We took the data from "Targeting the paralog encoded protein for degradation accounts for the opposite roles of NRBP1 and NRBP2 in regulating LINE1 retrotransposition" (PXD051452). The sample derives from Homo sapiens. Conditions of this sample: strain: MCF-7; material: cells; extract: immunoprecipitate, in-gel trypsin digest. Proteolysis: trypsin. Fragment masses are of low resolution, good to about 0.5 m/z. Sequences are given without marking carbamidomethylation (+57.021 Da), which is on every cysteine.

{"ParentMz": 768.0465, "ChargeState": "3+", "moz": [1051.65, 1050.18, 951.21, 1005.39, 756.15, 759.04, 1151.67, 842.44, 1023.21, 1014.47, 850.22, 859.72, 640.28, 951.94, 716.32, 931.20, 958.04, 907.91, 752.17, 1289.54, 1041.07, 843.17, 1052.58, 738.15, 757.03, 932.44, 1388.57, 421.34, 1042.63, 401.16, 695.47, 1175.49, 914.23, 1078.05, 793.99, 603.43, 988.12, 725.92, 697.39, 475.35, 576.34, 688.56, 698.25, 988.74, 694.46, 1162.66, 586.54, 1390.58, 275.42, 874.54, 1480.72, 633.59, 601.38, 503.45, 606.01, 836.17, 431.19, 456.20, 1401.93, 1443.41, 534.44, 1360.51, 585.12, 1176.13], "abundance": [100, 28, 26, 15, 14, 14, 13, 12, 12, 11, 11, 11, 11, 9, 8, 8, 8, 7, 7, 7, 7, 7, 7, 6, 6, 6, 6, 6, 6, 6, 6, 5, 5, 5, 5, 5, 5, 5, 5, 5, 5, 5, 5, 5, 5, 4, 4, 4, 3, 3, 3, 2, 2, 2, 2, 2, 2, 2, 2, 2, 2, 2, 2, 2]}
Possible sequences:
1) AEAESMYQIKYEE[+14.0157]LQSLAGK (80%)
2) AEAESMYQIKYE[+14.0157]ELQSLAGK (10%)
Taxon: Homo sapiens | Measured neutral mass: 2301.118 Da
Marked peaks under the best match:
y3	275.42
b4	401.16
y5	475.35
b6-H2O	601.38
y6	603.43
y11^2	640.28
y7	716.32
b13^2	793.99
y14^2 or y8-NH3	842.44
b14^2	850.22
y8	859.72
y16^2	951.94
b16^2	958.04
y9	988.74
b9-H2O or b17-H2O^2	1005.39
b17^2	1014.47
b18^2	1050.18
y18^2	1051.65
y10 or b10	1151.67